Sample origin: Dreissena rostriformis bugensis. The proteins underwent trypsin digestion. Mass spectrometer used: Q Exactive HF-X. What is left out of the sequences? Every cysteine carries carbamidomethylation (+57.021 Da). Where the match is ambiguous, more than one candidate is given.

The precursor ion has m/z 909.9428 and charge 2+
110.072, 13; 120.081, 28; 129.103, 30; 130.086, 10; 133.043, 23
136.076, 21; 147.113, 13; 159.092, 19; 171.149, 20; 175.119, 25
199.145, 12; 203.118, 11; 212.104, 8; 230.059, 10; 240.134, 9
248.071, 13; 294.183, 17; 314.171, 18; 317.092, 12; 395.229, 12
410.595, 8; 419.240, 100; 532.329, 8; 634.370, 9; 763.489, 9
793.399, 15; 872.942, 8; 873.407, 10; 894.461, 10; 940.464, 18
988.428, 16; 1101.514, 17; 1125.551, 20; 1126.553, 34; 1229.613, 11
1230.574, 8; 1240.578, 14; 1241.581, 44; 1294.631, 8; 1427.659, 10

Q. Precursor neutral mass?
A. Applying (m/z − 1.00728) × 2 yields 1817.871 Da.

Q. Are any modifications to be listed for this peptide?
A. No reportable modification.

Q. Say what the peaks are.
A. 147.11 = y1, 294.18 = y2, 395.23 = y3, 873.41 = y7, 988.43 = y8, 1101.51 = y9, 1229.61 = y10, 199.15 = b2, 314.17 = b3, 129.10 = y1-H2O, 130.09 = y1-NH3, 171.15 = a2, 120.08 = Imm-F, 136.08 = Imm-Y

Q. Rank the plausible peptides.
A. VVDFEKLDEYADTFK 0.99